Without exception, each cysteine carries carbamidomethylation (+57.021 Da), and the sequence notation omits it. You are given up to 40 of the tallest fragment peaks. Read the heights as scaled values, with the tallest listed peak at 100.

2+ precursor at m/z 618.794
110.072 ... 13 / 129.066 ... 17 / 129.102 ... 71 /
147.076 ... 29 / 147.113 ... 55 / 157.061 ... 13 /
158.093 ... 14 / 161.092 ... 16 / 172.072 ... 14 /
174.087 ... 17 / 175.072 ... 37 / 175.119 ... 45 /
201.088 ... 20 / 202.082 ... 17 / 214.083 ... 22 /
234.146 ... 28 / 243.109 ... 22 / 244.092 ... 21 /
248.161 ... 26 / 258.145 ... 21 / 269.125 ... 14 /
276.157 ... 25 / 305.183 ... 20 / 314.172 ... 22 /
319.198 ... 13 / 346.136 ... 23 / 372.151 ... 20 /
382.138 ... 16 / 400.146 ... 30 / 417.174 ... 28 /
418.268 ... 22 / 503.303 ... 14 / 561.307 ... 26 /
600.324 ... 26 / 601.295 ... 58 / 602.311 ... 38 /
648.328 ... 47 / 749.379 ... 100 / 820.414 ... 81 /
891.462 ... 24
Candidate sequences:
#1 SSGNAATSGNAATK [0.99]
Theoretical neutral mass: 1235.5742 Da | Explained intensity: 54% | Backbone bonds with an ion: 8 of 13 | Source protein: Poly(A) polymerase alpha (PAPOLA, P51003) | Organism: Homo sapiens
Interpreted peaks: y1+ (147.113) | y2+ (248.161) | y3+ (319.198) | y7+ (648.328) | y8+ (749.379) | y9+ (820.414) | y10+ (891.462) | b2+ (175.072) | b4+ (346.136) | b5+ (417.174) | y1-H2O+ (129.102) | b2-H2O+ (157.061) | b3-H2O+ (214.083) | b5-NH3+ (400.146) | a2+ (147.076) | GN internal (172.072) | GNA internal (243.109)

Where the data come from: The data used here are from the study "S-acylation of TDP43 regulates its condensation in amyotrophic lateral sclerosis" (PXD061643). Sample organism: Homo sapiens. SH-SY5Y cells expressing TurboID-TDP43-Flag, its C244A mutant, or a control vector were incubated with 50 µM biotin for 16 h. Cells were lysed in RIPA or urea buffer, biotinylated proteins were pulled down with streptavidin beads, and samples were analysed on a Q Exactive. Sample conditions: strain: SH-SY5Y; material: cells; genotype: TurboID-TDP43 C244A mutant; extract: streptavidin pull-down. Digestion protease: trypsin. The fragmentation method was HCD, and the measurements were made on Q Exactive.